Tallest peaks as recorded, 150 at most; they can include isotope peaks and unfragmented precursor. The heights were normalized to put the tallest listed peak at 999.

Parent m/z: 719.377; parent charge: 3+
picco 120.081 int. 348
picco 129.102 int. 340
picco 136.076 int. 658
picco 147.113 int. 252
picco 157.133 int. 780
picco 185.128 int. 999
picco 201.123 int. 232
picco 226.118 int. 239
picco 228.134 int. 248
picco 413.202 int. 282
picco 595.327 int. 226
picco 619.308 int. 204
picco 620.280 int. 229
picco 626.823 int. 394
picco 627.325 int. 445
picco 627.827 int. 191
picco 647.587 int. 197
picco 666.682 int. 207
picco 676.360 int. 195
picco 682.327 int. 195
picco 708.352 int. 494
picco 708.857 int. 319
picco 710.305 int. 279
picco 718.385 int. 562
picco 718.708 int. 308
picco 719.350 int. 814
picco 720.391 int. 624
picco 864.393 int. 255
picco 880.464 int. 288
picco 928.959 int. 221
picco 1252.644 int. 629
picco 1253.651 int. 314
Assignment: ALVQESIYPQFMEVVM(ox)KK (weak); ALVQESIYPQFM(ox)EVVMKK (weak)
Measured neutral mass: 2155.109 Da
Marked peaks (first sequence): 120.081 is F immonium, 129.102 is y1-H2O, 136.076 is Y immonium, 147.113 is y1, 157.133 is a2, 185.128 is b2, 201.123 is internal SI, 226.118 is internal PQ, 228.134 is internal VQ, 626.823 is y10++, 627.325 is y10++ isotope, 627.827 is y10++ 2nd isotope, 676.360 is y11-CH4SO++, 708.352 is y11++, 708.857 is y11++ isotope, 880.464 is y7, 1252.644 is y10, 1253.651 is y10 isotope

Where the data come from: Experimental condition: material: biological traces on historical clothing; extract: SDS-PAGE single band, trypsin digest. Proteins were proteolysed with trypsin. Instrument: Orbitrap Astral.